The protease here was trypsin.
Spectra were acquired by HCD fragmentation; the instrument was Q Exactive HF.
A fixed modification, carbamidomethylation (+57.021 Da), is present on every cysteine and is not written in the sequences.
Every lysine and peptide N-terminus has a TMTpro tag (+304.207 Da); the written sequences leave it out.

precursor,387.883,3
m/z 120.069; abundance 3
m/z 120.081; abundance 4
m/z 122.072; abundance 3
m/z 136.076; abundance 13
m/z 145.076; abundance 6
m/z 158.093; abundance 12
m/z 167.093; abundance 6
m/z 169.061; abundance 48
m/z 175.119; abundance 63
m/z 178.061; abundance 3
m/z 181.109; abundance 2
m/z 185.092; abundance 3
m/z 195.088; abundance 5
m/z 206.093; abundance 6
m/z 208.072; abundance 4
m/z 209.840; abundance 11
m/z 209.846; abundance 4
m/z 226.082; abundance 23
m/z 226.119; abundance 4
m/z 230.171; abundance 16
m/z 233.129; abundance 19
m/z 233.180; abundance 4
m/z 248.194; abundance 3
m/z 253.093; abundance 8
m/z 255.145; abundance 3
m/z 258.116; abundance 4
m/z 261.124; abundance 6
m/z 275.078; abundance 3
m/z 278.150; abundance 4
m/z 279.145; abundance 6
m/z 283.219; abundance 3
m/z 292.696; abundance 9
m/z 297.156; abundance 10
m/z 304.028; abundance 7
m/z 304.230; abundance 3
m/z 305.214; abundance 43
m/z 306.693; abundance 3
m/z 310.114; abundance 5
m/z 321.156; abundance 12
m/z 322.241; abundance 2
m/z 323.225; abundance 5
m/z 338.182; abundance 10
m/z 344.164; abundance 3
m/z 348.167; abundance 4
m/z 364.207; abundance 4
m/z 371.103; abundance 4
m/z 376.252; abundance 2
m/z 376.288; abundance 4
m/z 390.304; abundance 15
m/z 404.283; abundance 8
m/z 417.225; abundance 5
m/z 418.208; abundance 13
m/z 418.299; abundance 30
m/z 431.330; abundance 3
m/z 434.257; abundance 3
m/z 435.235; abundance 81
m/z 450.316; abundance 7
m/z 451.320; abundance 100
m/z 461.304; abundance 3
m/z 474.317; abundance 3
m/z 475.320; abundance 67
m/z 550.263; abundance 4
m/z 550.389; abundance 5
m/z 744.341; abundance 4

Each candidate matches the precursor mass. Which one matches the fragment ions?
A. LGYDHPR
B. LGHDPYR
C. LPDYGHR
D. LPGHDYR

Answer: B
Counting the matched b and y ions gives 5 for A, 10 for B, 3 for C and 4 for D.

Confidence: 99%
Annotated peaks: 136.076 [imm(Y)], 158.093 [y1-NH3], 167.093 [int. GH-CO], 175.119 [y1], 195.088 [int. GH], 233.129 [int. PY-CO], 253.093 [int. HD], 261.124 [int. PY], 305.214 [cleaved tag], 306.693 [b3++], 310.114 [int. GHD], 321.156 [y2-NH3], 338.182 [y2], 344.164 [y5++], 364.207 [b4++], 390.304 [a1], 417.225 [y3-H2O], 418.208 [y3-NH3], 418.299 [b1], 435.235 [y3], 475.320 [b2], 550.263 [y4], 744.341 [y6]